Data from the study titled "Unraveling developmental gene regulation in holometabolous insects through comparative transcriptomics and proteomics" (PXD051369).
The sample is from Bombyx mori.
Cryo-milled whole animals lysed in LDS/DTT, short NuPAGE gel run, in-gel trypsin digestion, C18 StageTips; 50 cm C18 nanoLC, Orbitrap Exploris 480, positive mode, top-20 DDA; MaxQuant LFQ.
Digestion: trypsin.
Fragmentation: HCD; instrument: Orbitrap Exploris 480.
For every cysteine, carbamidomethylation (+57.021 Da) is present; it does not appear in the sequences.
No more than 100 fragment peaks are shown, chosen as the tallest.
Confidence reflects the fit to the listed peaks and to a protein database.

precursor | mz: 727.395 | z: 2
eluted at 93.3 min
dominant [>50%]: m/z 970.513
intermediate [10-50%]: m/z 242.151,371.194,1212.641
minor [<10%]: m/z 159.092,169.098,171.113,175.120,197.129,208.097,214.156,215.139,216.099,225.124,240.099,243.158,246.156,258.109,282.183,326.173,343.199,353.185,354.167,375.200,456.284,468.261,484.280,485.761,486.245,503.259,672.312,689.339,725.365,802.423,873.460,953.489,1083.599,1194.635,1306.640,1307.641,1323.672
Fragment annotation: 175.120 [y1], 246.156 [y2], 375.200 [y3], 503.259 [y4], 689.339 [y5], 802.423 [y6], 873.460 [y7], 970.513 [y8], 485.761 [y8^2], 1083.599 [y9], 1212.641 [y10], 242.151 [b2], 371.194 [b3], 484.280 [b4], 672.312 [y5-NH3], 953.489 [y8-NH3], 1194.635 [y10-H2O], 1323.672 [y11-NH3], 225.124 [b2-NH3], 353.185 [b3-H2O], 354.167 [b3-NH3], 214.156 [a2], 343.199 [a3], 456.284 [a4], 169.098 [PA internal], 240.099 [QE-H2O internal], 258.109 [QE internal], 282.183 [IPA internal], 468.261 [PAIW internal], 725.365 [PAIWQE internal], 159.092 [imm(W)]
Putative IDs:
#1 LQEIPAIWQEAR - 0.99
Elemental formula: C66H104N18O19; Monoisotopic mass: 1452.7725 Da; Cleavages seen: 10 of 11; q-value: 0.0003; Organism: Bombyx mori